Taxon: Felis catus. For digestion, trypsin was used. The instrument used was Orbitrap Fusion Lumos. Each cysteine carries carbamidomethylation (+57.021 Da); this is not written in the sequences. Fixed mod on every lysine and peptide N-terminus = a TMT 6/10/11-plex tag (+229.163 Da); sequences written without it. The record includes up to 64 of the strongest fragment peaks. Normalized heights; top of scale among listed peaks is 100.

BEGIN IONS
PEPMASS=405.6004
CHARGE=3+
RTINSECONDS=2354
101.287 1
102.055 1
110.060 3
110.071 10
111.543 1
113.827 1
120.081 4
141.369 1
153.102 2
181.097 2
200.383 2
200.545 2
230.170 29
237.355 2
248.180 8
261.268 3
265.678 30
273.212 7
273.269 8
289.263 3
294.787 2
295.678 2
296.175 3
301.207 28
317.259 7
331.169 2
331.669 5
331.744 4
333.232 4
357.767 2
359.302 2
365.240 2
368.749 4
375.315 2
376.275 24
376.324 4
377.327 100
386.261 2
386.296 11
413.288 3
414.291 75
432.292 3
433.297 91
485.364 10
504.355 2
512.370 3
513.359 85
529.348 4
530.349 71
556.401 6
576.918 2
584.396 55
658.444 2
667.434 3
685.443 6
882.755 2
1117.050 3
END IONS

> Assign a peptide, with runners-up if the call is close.
ALVATPGK
Est. probability: 99%

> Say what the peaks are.
y1 = 376.275; y2 = 433.297; y3 = 530.349; y3²⁺ = 265.678; b1 = 301.207; b2 = 414.291; b3 = 513.359; b4 = 584.396; b5 = 685.443; b5-H2O = 667.434; a1 = 273.212; a2 = 386.296; a3 = 485.364; a4 = 556.401; whole tag = 230.170

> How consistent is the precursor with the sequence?
theoretical_mz=405.6006; error=-0.5 ppm.